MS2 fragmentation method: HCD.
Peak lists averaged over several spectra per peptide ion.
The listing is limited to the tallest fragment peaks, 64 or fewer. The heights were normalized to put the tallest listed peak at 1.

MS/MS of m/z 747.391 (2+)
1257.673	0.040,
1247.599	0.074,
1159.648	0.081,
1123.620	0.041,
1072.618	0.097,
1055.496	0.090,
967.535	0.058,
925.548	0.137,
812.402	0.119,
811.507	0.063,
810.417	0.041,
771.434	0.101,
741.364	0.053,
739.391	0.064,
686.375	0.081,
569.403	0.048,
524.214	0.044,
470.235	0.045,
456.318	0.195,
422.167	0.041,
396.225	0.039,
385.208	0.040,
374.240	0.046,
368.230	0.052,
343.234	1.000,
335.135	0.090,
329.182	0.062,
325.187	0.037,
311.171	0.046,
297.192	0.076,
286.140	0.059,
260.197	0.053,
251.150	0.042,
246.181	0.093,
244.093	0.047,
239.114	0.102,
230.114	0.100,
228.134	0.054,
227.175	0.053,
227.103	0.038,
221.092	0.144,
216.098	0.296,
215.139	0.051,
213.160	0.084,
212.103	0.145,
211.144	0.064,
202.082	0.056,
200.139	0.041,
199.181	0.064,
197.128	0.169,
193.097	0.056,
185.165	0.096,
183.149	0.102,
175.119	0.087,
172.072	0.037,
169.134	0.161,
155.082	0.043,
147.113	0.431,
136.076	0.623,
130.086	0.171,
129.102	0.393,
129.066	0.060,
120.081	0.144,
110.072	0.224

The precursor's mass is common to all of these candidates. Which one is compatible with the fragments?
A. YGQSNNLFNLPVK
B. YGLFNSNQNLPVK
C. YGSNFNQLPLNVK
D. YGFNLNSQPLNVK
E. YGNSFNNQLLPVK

Candidate E: YGNSFNNQLLPVK. Matches (b and y ions) = 5 for A, 5 for B, 7 for C, 3 for D and 12 for E.

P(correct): 99%
Fragment annotation: 120.081 immonium F, 129.102 y1-H2O, 130.086 y1-NH3, 136.076 immonium Y, 147.113 y1, 169.134 int. PV-CO, 172.072 int. GN, 183.149 int. LP-CO, 193.097 a2, 197.128 int. PV, 199.181 int. LL-CO, 202.082 int. NS, 211.144 int. LP, 221.092 b2, 227.175 int. LL, 246.181 y2, 335.135 b3, 343.234 y3, 422.167 b4, 456.318 y4, 470.235 int. NNQL, 569.403 y5, 811.507 y7, 925.548 y8, 1072.618 y9, 1159.648 y10